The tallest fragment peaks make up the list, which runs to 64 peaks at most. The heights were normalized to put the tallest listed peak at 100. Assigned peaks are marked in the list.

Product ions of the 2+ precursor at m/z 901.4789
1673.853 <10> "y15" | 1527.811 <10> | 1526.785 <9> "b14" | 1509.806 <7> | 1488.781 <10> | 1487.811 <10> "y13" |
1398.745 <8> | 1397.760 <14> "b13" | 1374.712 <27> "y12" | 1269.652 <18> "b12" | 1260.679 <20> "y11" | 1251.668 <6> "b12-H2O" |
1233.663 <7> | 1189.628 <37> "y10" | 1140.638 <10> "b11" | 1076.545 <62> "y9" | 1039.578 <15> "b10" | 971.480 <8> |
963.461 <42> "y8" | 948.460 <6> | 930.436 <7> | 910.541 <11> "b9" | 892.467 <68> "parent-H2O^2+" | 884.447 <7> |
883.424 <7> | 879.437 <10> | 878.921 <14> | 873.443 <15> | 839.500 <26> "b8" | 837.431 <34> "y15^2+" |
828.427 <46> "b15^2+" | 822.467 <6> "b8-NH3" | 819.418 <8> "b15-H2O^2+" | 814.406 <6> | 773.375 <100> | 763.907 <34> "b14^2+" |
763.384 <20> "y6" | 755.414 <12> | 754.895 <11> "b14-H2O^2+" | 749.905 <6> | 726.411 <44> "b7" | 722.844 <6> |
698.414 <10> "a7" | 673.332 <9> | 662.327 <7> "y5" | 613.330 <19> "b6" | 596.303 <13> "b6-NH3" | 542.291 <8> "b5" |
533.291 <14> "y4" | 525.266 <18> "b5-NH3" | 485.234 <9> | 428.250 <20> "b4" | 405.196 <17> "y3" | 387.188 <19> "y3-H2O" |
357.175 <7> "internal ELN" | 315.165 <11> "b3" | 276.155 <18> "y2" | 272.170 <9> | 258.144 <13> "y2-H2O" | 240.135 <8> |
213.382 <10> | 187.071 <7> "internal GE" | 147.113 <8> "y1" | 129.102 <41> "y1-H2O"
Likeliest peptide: KGELNAILAETEKEEK
Confidence: very strong
PTMs: none | Calculated monoisotopic mass: 1800.9469 Da | Share of listed intensity explained: 74% | Cleavages seen: 14 of 15 | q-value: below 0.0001 | Protein match: C4-type zinc ribbon domain-containing protein (SAMN05192540_0260, A0A1H4JD44) | Residues the ladder does not order: G2-E3

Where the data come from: Organism: Maribacter sp. MAR_2009_72. Protein cleavage by trypsin. Data were collected with HCD fragmentation on Q Exactive HF.